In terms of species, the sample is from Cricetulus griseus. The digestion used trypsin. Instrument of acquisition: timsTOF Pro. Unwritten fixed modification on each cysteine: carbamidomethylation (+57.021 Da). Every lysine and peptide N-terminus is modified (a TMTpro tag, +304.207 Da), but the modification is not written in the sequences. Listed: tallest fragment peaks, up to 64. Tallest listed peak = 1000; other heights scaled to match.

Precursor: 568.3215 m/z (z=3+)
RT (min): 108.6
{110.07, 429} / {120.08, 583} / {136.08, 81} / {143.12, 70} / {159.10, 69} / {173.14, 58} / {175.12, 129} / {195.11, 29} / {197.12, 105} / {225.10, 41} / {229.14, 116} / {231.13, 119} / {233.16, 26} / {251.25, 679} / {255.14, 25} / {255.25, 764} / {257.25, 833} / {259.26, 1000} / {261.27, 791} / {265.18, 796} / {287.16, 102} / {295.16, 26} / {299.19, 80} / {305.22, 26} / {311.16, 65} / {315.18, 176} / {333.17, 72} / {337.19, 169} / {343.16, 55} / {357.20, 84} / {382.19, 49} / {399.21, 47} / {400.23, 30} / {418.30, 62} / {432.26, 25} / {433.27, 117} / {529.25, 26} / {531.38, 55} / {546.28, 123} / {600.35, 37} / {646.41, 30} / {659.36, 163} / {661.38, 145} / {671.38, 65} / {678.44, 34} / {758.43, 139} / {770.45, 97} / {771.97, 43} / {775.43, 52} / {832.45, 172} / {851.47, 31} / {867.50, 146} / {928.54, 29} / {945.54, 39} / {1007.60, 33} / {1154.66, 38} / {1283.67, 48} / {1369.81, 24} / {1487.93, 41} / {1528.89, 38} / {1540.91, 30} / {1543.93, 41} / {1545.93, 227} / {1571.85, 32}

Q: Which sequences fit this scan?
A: QLDNGLVLFSHR [secure, 99%]

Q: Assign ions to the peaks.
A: {"Imm-H": 110.07, "Imm-F": 120.08, "y1+": 175.12, "y3-NH3+": 382.19, "y3+": 399.21, "b1+": 433.27, "y4-NH3+": 529.25, "y4+": 546.28, "y5+": 659.36, "b3+": 661.38, "y6+": 758.43, "b4+": 775.43, "b5+": 832.45, "b6+": 945.54}

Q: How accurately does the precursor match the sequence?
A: Since the calculated m/z is 568.3235, the error works out to -3.5 ppm.